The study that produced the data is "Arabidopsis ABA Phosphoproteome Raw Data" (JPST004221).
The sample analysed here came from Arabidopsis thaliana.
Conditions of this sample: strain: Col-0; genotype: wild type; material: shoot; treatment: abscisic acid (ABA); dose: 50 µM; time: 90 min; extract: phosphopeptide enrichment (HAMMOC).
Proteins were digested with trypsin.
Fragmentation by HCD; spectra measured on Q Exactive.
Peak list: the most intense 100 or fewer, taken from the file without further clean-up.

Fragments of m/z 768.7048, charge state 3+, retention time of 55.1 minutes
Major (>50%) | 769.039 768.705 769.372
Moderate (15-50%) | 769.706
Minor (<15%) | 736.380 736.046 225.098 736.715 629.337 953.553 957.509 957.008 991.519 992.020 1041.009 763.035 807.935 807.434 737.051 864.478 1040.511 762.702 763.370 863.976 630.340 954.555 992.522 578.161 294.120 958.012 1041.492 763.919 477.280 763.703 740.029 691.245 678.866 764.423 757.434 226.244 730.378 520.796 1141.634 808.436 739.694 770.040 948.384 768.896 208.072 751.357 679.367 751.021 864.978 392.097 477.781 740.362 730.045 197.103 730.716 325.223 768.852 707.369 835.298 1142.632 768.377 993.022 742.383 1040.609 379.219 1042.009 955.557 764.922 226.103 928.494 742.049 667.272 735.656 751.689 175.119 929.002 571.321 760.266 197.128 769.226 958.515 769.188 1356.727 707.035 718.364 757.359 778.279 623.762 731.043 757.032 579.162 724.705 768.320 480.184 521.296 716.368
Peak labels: y1 +R at 175.119, y6 at 629.337, y7 +K at 757.434, y7++ at 379.219, y9 +PV at 953.553, y9++ at 477.280, y10++ +S at 520.796, y11 +T at 1141.634, y11++ at 571.321, y13 +SQ at 1356.727, y13++ at 678.866, y15++ +GL at 763.919, y16++ +S at 807.434, y17++ +L at 863.976, y18++ +E at 928.494, y19++ +G at 957.008, y20++ +S[Phospho] at 1040.511, y21+++ +H at 739.694, b2 +SH at 225.098, b3 +S[Phospho] at 392.097, b5 +GE at 578.161, b6 +L at 691.245, b7 +S at 778.279, b8 +G at 835.298, b9 +L at 948.384, y20-H3PO4++ at 991.519, b3-H3PO4 at 294.120, b5-H3PO4 at 480.184, b7-H2O at 760.266, b12-H2O++ at 623.762, b13-H2O++ at 667.272, a2 at 197.103, prec-H3PO4+++ at 736.046, prec-H2O+++ at 762.702, prec+++ at 768.705, internal PV at 197.128, internal PVK at 325.223, b2 iso1 at 226.103, y9++ iso1 at 477.781, y10++ iso1 at 521.296, b5 iso1 at 579.162, y6 iso1 at 630.340, y13++ iso1 at 679.367, prec-H3PO4+++ iso1 at 736.380, prec-H3PO4+++ iso2 at 736.715, prec-H3PO4+++ iso3 at 737.051, y21+++ iso1 at 740.029, y21+++ iso2 at 740.362, prec-H2O+++ iso1 at 763.035, prec-H2O+++ iso2 at 763.370, prec-H2O+++ iso3 at 763.703, y15++ iso1 at 764.423, y15++ iso2 at 764.922, prec+++ iso1 at 769.039, prec+++ iso2 at 769.372, prec+++ iso3 at 769.706, y16++ iso1 at 807.935, y16++ iso2 at 808.436, y17++ iso1 at 864.478, y17++ iso2 at 864.978, y18++ iso1 at 929.002, y9 iso1 at 954.555, y9 iso2 at 955.557, y19++ iso1 at 957.509, y19++ iso2 at 958.012, y19++ iso3 at 958.515, y20-H3PO4++ iso1 at 992.020, y20-H3PO4++ iso2 at 992.522, y20-H3PO4++ iso3 at 993.022, y20++ iso1 at 1041.009, y11 iso1 at 1142.632
Candidates:
1. SHS[Phospho]GELSGLSQTSPVKPGSVNR: high
Molecular formula: C92H155N30O37P | Error: +0.8 ppm | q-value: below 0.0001